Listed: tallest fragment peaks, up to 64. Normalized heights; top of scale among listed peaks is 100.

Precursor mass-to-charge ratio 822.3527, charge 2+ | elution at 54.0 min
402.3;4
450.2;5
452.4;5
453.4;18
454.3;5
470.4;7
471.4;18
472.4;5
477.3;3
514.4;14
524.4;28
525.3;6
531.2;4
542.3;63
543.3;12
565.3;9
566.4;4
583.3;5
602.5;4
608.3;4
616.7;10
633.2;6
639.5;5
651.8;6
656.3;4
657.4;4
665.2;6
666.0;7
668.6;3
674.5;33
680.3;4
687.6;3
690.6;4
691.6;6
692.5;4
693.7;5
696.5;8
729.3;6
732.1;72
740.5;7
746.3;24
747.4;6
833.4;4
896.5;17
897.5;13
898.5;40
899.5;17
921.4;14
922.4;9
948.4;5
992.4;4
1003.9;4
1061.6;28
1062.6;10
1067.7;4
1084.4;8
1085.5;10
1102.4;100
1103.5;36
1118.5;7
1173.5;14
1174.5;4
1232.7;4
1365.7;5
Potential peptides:
- RQK[Carboxymethyl]APGSDYGNDDY, probability 0.70
- anything else, probability 0.30
Observed mass: 1642.691 Da
Peaks accounted for:
* 583.3 = y5
* 746.3 = y6
* 948.4 = y8
* 1102.4 = y10
* 1173.5 = y11
* 471.4 = b3
* 542.3 = b4
* 639.5 = b5
* 696.5 = b6
* 898.5 = b8
* 1061.6 = b9
* 1118.5 = b10
* 1232.7 = b11
* 674.5 = b12^2+
* 732.1 = b13^2+
* 565.3 = y5-H2O
* 729.3 = y6-NH3
* 1084.4 = y10-H2O
* 453.4 = b3-H2O
* 524.4 = b4-H2O
* 514.4 = a4
* 472.4 = b3 iso1
* 543.3 = b4 iso1
* 566.4 = y5-H2O iso1
* 747.4 = y6 iso1
* 899.5 = b8 iso1
* 1062.6 = b9 iso1
* 1103.5 = y10 iso1
* 1174.5 = y11 iso1

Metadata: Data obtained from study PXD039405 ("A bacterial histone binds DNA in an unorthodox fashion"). Whole cell extracts or sucrose-gradient fractions digested with LysC/trypsin (iST PreOmics kit); nano-LC C18 with DMSO/formic acid gradients; data-dependent positive mode on Q Exactive (HCD) or LTQ Orbitrap Velos (CID); MaxQuant label-free quantification. The sample: organism: Bdellovibrio bacteriovorus; material: cells; extract: sucrose gradient top fraction (soluble cytosolic proteins); method: LTQ Orbitrap Velos, CID, 120 min stepped gradient. The proteins had been digested by trypsin. MS/MS fragmentation: CID. Fragments were measured at unit resolution, so match them within 0.5 m/z.